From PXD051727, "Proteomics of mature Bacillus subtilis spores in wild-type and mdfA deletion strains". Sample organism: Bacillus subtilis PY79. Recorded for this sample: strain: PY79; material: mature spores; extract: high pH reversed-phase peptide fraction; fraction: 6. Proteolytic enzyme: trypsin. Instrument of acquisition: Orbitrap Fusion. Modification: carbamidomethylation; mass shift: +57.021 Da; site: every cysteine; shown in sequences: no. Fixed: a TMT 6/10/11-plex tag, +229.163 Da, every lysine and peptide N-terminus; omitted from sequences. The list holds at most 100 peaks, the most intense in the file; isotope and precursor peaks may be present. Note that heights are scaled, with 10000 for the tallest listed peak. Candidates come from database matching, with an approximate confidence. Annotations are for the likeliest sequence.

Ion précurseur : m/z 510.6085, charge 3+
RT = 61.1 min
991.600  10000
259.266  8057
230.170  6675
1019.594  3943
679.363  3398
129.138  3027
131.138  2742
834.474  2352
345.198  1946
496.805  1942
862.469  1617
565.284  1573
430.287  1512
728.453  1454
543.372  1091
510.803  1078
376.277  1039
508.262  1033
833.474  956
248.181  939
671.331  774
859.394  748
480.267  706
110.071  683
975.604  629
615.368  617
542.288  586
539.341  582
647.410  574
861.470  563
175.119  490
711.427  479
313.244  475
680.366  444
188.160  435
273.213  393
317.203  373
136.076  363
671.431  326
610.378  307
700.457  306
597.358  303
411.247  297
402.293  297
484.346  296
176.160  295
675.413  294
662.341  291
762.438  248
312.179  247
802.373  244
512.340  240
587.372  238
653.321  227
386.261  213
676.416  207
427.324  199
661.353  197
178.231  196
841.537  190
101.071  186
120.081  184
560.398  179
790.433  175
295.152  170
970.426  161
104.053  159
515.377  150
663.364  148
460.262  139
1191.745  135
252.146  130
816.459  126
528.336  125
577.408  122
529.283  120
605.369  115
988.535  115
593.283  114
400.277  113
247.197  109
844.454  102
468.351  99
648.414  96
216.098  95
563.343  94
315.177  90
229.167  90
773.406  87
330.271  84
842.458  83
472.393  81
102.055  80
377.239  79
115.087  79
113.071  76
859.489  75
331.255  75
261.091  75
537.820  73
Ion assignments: 175.119: y1 +R, 312.179: y2 +H, 411.247: y3 +V, 542.288: y4 +M, 671.331: y5 +E, 802.373: y6 +M, 859.394: y7 +G, 317.203: b1 +S, 430.287: b2 +L, 543.372: b3 +L, 671.431: b4 +Q, 728.453: b5 +G, 859.489: b6 +M, 988.535: b7 +E, 295.152: y2-NH3, 653.321: y5-H2O, 970.426: y8-NH3, 711.427: b5-NH3, 402.293: a2, 515.377: a3, 700.457: a5, 101.071: imm Q, 102.055: imm E, 104.053: imm M, 110.071: imm H, 230.170: whole tag, 129.138: reporter, 131.138: reporter
Peptide call: SLLQGMEMVHR (confidence 99%)
Elemental formula: C62[13C]4H113N18[15N]O18S2; Calculated mass: 1528.8057 Da; Mass error: -1.3 ppm; Backbone bonds with an ion: 10 of 10; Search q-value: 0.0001; Stretches of unproven order: none